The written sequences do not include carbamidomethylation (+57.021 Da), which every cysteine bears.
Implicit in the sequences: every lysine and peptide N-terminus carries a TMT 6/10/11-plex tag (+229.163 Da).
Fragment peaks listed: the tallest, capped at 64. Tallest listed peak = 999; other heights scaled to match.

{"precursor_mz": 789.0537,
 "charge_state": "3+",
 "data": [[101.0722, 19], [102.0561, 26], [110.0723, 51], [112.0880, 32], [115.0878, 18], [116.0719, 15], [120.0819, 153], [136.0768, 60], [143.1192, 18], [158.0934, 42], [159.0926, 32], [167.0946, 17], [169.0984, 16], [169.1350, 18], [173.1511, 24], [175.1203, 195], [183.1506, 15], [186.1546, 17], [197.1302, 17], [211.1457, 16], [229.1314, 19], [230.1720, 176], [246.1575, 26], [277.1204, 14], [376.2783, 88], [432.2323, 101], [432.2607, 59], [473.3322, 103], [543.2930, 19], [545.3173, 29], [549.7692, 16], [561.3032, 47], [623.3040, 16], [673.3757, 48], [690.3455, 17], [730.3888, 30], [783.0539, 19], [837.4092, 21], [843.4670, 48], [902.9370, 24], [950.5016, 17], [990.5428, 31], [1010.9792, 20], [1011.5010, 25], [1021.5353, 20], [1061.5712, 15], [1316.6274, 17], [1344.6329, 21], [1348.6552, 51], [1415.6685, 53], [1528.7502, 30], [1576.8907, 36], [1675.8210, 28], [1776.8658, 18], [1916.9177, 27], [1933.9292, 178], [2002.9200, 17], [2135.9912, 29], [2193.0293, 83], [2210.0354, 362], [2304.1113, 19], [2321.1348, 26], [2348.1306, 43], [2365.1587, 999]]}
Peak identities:
175.1203,y(1)
246.1575,y(2)
432.2607,y(4)
561.3032,y(5)
690.3455,y(6)
837.4092,y(7)
950.5016,y(8)
1021.5353,y(9)
432.2323,b(2)
545.3173,b(3)
673.3757,b(4)
1344.6329,b(10)
1415.6685,b(11)
1528.7502,b(12)
1675.8210,b(13)
1933.9292,b(15)
158.0934,y(1)-NH3
229.1314,y(2)-NH3
543.2930,y(5)-H2O
1916.9177,y(17)-NH3
2002.9200,b(16)-H2O
783.0539,precursor-H2O(3+)
2365.1587,precursor
101.0722,immonium Q
102.0561,immonium E
112.0880,immonium R-NH3
120.0819,immonium F
230.1720,tag ion
First choice: SDLQTNESFAALFEESVAR with a sodium ion in place of a proton (+21.982 Da) (unlocalised)
Confidence in the match: good, 90%
Protein match: 30S ribosomal protein S1 (rpsA, Q0KDH6) | Location: 2-20 | Taxon: Cupriavidus necator | Observed mass: 2364.139 Da

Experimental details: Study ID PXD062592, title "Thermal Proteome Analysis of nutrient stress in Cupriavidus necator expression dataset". Sample organism: Cupriavidus necator H16. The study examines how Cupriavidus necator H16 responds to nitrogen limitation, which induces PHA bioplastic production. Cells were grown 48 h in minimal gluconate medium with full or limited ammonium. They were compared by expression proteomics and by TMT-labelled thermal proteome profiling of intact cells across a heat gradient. The protein sample was treated with trypsin for digestion. Acquisition was done on Q Exactive. These are deconvoluted peaks, so an ion of higher charge, the precursor included, can appear at its 1+ m/z.